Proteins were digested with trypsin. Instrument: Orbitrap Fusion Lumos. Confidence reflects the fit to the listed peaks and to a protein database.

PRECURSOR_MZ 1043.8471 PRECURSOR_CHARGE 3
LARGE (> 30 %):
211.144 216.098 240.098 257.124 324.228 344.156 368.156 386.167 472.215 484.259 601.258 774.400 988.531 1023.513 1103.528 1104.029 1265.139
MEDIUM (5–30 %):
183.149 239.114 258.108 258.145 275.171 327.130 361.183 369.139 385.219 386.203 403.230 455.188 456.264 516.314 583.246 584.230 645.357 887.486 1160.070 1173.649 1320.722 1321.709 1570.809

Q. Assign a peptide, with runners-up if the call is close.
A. SQQQEPLLC(+57.02)PSYQSYFK(+57.02)TIEELQQK (confidence 90%)

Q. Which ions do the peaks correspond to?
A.
183.15 → internal PL-CO
211.14 → internal PL
216.10 → b2+
240.10 → internal QE-H2O
257.12 → internal QQ
258.11 → internal QE
258.15 → y2-NH3+
275.17 → y2+
324.23 → internal PLL
327.13 → b3-NH3+
344.16 → b3+
368.16 → internal QQE-H2O
385.22 → y3-H2O+
386.17 → internal QQE
386.20 → y3-NH3+
403.23 → y3+
455.19 → b4-NH3+
472.22 → b4+
484.26 → internal PLLC(+57.02)
516.31 → y4+
583.25 → b5-H2O+
584.23 → b5-NH3+
601.26 → b5+
645.36 → y5+
774.40 → y6+
887.49 → y7+
988.53 → y8+
1023.51 → y16++
1103.53 → y17++
1104.03 → y17++ iso1
1160.07 → y18++
1173.65 → y9+
1265.14 → y20++
1320.72 → y10+
1570.81 → y12+

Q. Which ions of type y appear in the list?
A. y2, y3, y4, y5, y6, y7, y8, y9, y10, y12, y16, y17, y18 and y20.

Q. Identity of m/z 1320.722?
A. m/z 1320.722 is due to y10+, that is, the last 10 residues (FKTIEELQQK), charge 1+.